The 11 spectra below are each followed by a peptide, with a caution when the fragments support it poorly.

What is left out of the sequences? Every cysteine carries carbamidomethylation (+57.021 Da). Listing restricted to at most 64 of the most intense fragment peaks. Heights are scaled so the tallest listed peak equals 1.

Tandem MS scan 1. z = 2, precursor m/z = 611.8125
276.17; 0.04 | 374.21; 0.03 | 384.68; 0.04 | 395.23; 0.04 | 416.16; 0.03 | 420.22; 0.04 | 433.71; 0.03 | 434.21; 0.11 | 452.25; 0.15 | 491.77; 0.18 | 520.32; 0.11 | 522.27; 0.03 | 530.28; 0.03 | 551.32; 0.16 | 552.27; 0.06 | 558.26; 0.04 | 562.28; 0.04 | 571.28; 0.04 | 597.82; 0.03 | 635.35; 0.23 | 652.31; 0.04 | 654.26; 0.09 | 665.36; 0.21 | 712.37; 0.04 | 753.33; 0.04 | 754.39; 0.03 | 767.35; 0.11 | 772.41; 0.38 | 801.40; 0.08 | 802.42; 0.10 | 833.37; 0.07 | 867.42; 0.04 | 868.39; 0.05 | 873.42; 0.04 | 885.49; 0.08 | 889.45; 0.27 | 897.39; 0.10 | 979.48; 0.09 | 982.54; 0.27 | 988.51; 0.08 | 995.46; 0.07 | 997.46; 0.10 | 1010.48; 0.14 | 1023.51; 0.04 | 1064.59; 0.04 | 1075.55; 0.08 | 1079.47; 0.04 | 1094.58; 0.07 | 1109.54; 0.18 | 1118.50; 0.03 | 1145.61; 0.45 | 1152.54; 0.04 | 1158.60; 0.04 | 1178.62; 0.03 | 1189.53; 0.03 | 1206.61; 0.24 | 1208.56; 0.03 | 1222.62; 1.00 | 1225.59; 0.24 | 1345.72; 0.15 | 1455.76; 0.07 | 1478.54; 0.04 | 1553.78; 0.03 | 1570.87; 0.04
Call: FSVSHIFETR, probability 90%
PTMs: none
Molecular formula: C56H83N15O16
Matched intensity: 27%
Bond coverage: 7 of 9
Protein's organism: Mus musculus
Measured neutral mass: 1221.610 Da
Specificity: one end was not made by the enzyme
Residues the ladder does not order: F7-E8, T9-R10
Peaks accounted for:
276.17,y(2)
552.27,y(4)
558.26,b(5)
665.36,y(5)
802.42,y(6)
889.45,y(7)
988.51,y(8)
1075.55,y(9)
1222.62,precursor

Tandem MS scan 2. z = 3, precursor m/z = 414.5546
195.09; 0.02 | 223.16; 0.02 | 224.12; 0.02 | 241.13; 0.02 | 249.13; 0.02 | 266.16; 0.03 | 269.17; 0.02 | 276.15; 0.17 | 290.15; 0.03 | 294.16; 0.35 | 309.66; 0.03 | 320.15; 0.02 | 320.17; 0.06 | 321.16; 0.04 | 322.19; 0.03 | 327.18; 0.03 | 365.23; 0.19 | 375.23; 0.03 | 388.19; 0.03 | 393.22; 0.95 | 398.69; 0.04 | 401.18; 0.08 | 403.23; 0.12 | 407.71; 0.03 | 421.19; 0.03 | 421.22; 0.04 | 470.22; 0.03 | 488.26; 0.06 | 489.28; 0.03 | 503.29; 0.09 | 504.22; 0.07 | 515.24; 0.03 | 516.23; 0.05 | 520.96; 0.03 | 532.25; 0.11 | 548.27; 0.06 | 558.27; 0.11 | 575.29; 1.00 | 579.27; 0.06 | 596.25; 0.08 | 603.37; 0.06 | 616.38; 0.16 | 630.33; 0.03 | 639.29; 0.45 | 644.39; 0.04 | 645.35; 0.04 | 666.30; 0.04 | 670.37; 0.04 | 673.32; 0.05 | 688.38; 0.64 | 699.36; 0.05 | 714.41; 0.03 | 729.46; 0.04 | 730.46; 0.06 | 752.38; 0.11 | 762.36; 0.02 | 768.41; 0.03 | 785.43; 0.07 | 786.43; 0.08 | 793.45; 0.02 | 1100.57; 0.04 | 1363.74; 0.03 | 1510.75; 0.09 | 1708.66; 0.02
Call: HGVVPLAT[Dehydrated]YM[Oxidation]R, probability 80%
Measured neutral mass: 1240.642 Da
Peaks accounted for:
195.09,b(2)
266.16,a(3)
276.15,b(3)-H2O
294.16,b(3)
320.15,y(5)(2+)
365.23,a(4)
393.22,b(4)
421.22,y(3)-CH4SO
575.29,y(5)-CH4SO
603.37,b(6)
639.29,y(5)
688.38,y(6)-CH4SO
752.38,y(6)
785.43,y(7)-CH4SO

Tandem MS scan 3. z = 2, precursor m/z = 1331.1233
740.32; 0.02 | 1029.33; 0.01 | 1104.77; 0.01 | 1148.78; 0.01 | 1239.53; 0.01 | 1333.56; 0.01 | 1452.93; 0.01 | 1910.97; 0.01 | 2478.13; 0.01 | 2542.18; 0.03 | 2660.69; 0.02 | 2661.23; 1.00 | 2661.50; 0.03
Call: LADQCTGLQGFLVFHSFGGGTGSGFT, probability 60%
Measured neutral mass: 2660.232 Da
Peaks accounted for:
740.32,y(9)
2542.18,b(25)
2661.23,precursor

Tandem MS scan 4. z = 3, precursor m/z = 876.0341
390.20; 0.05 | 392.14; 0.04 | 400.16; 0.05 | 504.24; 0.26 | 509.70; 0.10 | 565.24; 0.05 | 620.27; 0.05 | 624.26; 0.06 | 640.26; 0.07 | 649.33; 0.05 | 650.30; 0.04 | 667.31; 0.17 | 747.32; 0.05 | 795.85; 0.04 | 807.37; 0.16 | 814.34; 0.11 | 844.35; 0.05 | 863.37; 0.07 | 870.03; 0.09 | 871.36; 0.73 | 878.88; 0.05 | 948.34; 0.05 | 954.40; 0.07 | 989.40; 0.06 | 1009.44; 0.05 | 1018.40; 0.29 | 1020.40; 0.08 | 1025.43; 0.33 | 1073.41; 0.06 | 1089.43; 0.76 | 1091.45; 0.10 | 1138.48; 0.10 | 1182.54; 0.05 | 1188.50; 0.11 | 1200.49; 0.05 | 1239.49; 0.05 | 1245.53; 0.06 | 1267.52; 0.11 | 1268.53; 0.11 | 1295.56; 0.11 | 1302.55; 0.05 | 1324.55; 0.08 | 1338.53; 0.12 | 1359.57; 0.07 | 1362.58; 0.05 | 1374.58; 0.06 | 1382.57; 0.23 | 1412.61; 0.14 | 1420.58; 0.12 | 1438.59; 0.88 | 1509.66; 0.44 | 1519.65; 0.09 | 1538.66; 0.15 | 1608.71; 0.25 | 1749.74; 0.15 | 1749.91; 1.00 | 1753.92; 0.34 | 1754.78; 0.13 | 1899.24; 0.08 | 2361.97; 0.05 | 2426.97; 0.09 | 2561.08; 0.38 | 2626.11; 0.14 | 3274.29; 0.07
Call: VTYM[Oxidation]VHDFEEGGGVAM[Dioxidation]GMYNQDK, probability 50%; else VTYM[Oxidation]VHDFEEGGGVAMGM[Dioxidation]YNQDK, probability 40%
The fragments leave the site open.
Protein's organism: Mus musculus
Measured neutral mass: 2625.080 Da
Peaks accounted for, taking the likeliest candidate:
390.20,y(3)
392.14,int. DFE
504.24,y(4)
509.70,y(8)(2+)
667.31,y(5)
795.85,b(15)-H2O(2+)
870.03,precursor-H2O(3+)
1009.44,b(8)
1018.40,y(8)
1089.43,y(9)
1138.48,b(9)
1188.50,y(10)
1245.53,y(11)
1267.52,b(10)
1268.53,b(10) isotope
1302.55,y(12)
1324.55,b(11)
1359.57,y(13)
1420.58,b(13)-H2O
1438.59,b(13)
1519.65,b(14)-H2O
1608.71,b(15)
2361.97,y(21)-CH4SO

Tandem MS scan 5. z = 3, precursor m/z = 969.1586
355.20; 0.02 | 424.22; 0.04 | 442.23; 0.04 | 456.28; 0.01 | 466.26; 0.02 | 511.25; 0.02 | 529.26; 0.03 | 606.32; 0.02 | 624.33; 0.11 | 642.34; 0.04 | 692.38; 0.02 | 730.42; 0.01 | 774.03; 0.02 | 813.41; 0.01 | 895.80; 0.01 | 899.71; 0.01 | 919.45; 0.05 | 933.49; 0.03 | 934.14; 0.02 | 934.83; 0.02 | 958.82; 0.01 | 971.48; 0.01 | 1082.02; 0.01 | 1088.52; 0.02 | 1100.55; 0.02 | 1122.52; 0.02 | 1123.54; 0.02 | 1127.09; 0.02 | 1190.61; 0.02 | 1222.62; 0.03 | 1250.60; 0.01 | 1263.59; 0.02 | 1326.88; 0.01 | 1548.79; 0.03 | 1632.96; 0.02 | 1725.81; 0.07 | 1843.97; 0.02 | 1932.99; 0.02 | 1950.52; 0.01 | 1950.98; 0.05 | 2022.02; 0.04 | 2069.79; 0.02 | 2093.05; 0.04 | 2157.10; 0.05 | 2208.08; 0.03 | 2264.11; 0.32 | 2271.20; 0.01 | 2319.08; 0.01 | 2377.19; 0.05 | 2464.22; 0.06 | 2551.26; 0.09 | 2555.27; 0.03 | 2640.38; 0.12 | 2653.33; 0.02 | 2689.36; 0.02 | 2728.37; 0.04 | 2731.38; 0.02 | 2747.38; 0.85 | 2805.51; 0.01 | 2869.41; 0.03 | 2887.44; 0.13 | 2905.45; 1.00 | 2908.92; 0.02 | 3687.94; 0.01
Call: SAPVSSIGNAALLCP[Oxidation]HGGLM[Oxidation]FTFPSLTK, probability 10%; else SAPVSSIGNAALLCPHGGLM[Oxidation]FTFP[Oxidation]SLTK, probability 10%; else SAPVSSIGNAALLCPH[Oxidation]GGLM[Oxidation]FTFPSLTK, probability 5%
The fragments leave the site open.
Measured neutral mass: 2904.454 Da
Peaks accounted for, taking the likeliest candidate:
355.20,b(4)
424.22,b(5)-H2O
442.23,b(5)
511.25,b(6)-H2O
529.26,b(6)
624.33,b(7)-H2O
642.34,b(7)
813.41,b(9)
919.45,y(16)(2+)
1950.98,y(17)
2022.02,y(18)
2093.05,y(19)
2264.11,y(21)
2377.19,y(22)
2464.22,y(23)
2551.26,y(24)
2747.38,y(26)
2905.45,precursor

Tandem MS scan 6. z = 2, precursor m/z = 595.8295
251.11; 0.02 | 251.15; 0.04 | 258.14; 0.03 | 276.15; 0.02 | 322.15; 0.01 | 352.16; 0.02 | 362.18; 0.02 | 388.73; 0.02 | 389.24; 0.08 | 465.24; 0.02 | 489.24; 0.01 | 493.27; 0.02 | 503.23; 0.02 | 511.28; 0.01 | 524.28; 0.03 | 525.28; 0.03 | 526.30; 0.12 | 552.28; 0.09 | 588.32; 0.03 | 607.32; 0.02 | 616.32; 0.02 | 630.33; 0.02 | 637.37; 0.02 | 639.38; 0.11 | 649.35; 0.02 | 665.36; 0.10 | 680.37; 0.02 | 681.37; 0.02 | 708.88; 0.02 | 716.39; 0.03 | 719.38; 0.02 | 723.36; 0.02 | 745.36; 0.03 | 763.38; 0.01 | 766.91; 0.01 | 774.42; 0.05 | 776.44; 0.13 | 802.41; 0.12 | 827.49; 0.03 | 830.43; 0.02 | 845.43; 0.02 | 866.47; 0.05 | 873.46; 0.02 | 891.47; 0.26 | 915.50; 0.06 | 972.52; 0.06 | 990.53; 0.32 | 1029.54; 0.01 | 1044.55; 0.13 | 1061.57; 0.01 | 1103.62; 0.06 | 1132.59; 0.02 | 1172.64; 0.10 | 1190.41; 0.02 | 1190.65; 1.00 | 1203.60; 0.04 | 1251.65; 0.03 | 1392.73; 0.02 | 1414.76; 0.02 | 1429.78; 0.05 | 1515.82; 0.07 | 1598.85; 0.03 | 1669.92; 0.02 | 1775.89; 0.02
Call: SLVDHLHLEK, probability 99%
PTMs: none
Molecular formula: C53H87N15O16
Matched intensity: 74%
Bond coverage: 9 of 9
Protein's organism: Mus musculus
Measured neutral mass: 1189.644 Da
Specificity: one end was not made by the enzyme
Residues the ladder does not order: none
Peaks accounted for:
251.15,int. HL
258.14,y(2)-H2O
352.16,int. VDH
388.73,y(6)(2+)
389.24,y(3)
465.24,int. LVDH
493.27,int. LHLE
503.23,int. DHLH
524.28,a(5)
526.30,y(4)
552.28,b(5)
639.38,y(5)
665.36,b(6)
774.42,a(7)
776.44,y(6)
802.41,b(7)
873.46,y(7)-H2O
891.47,y(7)
915.50,b(8)
972.52,y(8)-H2O
990.53,y(8)
1044.55,b(9)
1103.62,y(9)
1190.65,precursor

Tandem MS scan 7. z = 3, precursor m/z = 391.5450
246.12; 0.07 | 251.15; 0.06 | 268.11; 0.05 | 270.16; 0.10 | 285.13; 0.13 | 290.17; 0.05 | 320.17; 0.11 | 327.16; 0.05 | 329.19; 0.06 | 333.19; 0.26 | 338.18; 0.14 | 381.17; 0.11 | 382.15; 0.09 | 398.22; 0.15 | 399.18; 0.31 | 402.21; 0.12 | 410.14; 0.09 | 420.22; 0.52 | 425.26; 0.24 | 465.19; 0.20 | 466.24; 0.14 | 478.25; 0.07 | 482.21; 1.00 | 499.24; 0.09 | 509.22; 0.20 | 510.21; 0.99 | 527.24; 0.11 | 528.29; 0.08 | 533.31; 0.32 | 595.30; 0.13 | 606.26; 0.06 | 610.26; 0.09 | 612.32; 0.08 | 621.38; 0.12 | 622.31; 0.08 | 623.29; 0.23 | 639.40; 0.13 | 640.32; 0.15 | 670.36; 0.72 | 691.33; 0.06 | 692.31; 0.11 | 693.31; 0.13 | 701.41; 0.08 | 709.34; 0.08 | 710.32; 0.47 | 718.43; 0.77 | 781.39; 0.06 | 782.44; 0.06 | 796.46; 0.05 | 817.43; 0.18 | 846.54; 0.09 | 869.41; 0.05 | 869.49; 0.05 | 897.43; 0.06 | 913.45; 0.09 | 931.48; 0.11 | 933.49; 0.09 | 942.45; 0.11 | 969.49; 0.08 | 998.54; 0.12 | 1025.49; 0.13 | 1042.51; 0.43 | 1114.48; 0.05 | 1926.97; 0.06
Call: IQNFHISWK, probability 99%
PTMs: none
Molecular formula: C56H81N15O13
Matched intensity: 37%
Bond coverage: 6 of 8
Protein's organism: Mus musculus
Measured neutral mass: 1171.613 Da
Specificity: one end was not made by the enzyme
Residues the ladder does not order: I1-Q2, W8-K9
Peaks accounted for:
333.19,y(2)
338.18,b(3)-H2O
398.22,int. FHI
399.18,int. NFH
402.21,y(3)-H2O
420.22,y(3)
466.24,y(7)(2+)
527.24,int. QNFH
533.31,y(4)
612.32,a(5)
622.31,b(5)-H2O
623.29,b(5)-NH3
640.32,b(5)
670.36,y(5)
817.43,y(6)
913.45,y(7)-H2O
931.48,y(7)
1042.51,y(8)-NH3

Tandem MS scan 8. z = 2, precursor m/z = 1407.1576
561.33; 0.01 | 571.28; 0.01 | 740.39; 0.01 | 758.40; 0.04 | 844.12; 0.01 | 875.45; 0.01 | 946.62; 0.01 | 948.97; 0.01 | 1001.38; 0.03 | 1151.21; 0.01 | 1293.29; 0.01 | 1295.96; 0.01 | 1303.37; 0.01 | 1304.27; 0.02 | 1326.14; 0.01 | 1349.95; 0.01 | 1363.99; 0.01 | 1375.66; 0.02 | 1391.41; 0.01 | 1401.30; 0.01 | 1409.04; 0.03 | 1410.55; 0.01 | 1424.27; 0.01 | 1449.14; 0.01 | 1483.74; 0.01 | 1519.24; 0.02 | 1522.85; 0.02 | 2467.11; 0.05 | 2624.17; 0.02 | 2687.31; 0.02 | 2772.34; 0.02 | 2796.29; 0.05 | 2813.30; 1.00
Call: NYEFM[Oxidation]WNPHLGYILTCPSNLGTGL, probability 55%
Measured neutral mass: 2812.301 Da
Peaks accounted for:
740.39,y(8)-H2O
758.40,y(8)
1001.38,b(7)
2467.11,b(20)
2813.30,precursor

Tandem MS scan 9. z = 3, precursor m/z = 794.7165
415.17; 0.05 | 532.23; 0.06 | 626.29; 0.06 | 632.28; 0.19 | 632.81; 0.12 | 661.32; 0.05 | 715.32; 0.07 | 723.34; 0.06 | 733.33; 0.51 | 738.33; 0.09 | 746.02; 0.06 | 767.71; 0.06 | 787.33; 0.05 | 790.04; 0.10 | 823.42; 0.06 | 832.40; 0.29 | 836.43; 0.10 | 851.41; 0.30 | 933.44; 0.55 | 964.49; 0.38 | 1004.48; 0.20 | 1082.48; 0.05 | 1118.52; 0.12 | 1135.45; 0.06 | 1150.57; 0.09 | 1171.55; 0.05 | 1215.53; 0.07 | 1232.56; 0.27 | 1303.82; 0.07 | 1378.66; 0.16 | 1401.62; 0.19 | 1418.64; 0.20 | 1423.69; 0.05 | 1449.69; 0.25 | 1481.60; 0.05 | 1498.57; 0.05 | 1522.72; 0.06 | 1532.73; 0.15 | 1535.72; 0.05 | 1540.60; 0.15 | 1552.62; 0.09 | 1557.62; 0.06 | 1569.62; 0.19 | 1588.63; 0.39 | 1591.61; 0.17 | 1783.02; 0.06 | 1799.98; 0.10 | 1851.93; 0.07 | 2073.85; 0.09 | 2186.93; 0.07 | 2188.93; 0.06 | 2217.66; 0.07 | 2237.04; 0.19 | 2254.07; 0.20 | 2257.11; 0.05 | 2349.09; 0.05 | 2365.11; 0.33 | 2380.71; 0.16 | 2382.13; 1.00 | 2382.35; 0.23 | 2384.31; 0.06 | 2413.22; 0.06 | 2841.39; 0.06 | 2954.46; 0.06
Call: GAPM[Oxidation]HDLLLWNNATVTTCHSK, probability 90%; else GAP[Oxidation]MHDLLLWNNATVTTCHSK, probability 5%
The fragments leave the site open.
PTMs: oxidation on M4
Molecular formula: C102H160N30O32S2
Matched intensity: 60%
Bond coverage: 11 of 20
Protein's organism: Mus musculus
Measured neutral mass: 2381.128 Da
Specificity: one end was not made by the enzyme
Residues the ladder does not order: G1-A2, P3-L7, T17-K21
Peaks accounted for, taking the likeliest candidate:
415.17,int. WNN
632.28,y(5)
632.81,b(11)(2+)
715.32,y(6)-H2O
723.34,int. PM[Oxidation]HDLL
733.33,y(6)
738.33,b(7)
832.40,y(7)
851.41,b(8)
933.44,y(8)
964.49,b(9)
1004.48,y(9)
1118.52,y(10)
1150.57,b(10)
1215.53,y(11)-NH3
1232.56,y(11)
1378.66,b(12)
1401.62,y(12)-NH3
1418.64,y(12)
1449.69,b(13)
1532.73,b(14)-H2O
2237.04,y(19)-NH3
2254.07,y(19)
2382.13,precursor

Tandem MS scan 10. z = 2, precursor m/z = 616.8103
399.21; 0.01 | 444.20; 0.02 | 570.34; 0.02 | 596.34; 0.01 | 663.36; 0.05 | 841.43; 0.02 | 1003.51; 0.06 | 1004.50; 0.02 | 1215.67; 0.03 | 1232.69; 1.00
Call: DLYANVIHCK, probability 90%
PTMs: only the fixed ones
Molecular formula: C54H85N15O16S
Matched intensity: 5%
Bond coverage: 3 of 9
Protein's organism: Mus musculus
Measured neutral mass: 1231.606 Da
Specificity: one end was not made by the enzyme
Residues the ladder does not order: D1-L2, A4-I7, H8-K10
Peaks accounted for:
444.20,y(3)
841.43,y(7)
1004.50,y(8)

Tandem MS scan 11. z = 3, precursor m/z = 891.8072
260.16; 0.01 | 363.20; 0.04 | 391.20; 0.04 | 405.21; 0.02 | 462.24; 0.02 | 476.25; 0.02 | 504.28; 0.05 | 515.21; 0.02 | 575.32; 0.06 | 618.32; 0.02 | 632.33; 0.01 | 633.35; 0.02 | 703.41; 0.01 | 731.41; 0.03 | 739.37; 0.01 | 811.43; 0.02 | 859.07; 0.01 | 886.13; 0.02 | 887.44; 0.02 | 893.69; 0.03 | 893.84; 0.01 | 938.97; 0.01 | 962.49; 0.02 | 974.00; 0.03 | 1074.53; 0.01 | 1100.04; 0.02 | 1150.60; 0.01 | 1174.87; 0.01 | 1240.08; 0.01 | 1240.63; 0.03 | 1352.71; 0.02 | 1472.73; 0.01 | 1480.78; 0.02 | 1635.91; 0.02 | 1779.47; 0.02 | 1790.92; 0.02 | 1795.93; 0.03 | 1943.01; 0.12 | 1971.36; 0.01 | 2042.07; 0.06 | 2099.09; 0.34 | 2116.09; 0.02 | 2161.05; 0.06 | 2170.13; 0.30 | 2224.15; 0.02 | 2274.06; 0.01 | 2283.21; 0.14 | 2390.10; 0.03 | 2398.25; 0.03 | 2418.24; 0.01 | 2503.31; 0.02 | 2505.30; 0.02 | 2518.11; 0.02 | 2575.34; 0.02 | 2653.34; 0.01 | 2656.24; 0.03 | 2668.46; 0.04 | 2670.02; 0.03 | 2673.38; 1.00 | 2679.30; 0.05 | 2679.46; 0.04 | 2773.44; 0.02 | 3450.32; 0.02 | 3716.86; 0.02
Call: VAGYIAGVFCAIVSHPADSVVSVLNK, probability 90%
PTMs: only the fixed ones
Molecular formula: C121H193N31O35S
Matched intensity: 41%
Bond coverage: 11 of 25
Protein's organism: Mus musculus
Measured neutral mass: 2672.400 Da
Specificity: one end was not made by the enzyme
Residues the ladder does not order: V1-A2, G3-Y4, A11-V13, H15-V23, L24-K26
Peaks accounted for:
363.20,a(4)
391.20,b(4)
405.21,int. AGYI
504.28,b(5)
575.32,b(6)
632.33,b(7)
633.35,y(12)(2+)
703.41,a(8)
731.41,b(8)
886.13,precursor-NH3(3+)
1150.60,b(23)(2+)
1352.71,y(13)
1635.91,y(16)
1795.93,y(17)
1943.01,y(18)
2042.07,y(19)
2099.09,y(20)
2170.13,y(21)
2283.21,y(22)
2503.31,y(24)

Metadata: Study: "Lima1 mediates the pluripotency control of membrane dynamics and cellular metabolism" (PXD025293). The specimen is from Mus musculus. Protein cleavage by trypsin. The spectra were recorded on timsTOF Pro. The peak lists were processed by MaxQuant, which moves fragments of known charge to their 1+ m/z.